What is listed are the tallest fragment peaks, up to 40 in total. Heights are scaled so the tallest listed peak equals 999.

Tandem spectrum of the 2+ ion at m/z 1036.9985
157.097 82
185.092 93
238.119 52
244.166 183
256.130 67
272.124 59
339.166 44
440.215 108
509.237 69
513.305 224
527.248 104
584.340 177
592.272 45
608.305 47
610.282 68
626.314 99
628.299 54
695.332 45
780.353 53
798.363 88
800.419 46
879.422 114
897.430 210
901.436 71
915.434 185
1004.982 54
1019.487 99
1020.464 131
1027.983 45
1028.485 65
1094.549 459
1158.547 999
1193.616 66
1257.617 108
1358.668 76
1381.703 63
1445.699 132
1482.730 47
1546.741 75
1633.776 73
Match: SPSPASTSTVPNM[Oxidation]TDAPTAPK
Estimated confidence: confident
Close rivals: none in contention
Modifications: oxidation on M13 | Formula: C86H141N23O34S | Error: +4.5 ppm | Protein match: Little elongation complex subunit 2 (ICE2, Q659A1) | Measured neutral mass: 2071.982 Da
Ions assigned: 244.166 = y2 | 513.305 = y5 | 584.340 = y6 | 800.419 = y8 | 1158.547 = y11 | 1257.617 = y12 | 1358.668 = y13 | 1445.699 = y14 | 1546.741 = y15 | 1633.776 = y16 | 901.436 = y18^2 | 185.092 = b2 | 272.124 = b3 | 440.215 = b5 | 527.248 = b6 | 628.299 = b7 | 1094.549 = y11-CH4SO | 1193.616 = y12-CH4SO | 1381.703 = y14-CH4SO | 509.237 = b6-H2O | 610.282 = b7-H2O | 798.363 = b9-H2O | 897.430 = b10-H2O | 157.097 = a2 | 1027.983 = precursor-H2O^2 | 1028.485 = precursor-NH3^2 | 238.119 = int. SPA-H2O | 256.130 = int. SPA

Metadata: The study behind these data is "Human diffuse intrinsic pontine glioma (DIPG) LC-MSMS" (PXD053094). Taxonomy: Homo sapiens. Sample details: material: anti-Flag immunoprecipitate from whole-cell lysate; extract: Flag affinity pull-down, SDS-PAGE gel bands. Proteins were subjected to digestion with trypsin. MS2 spectra: HCD, acquired on Q Exactive HF.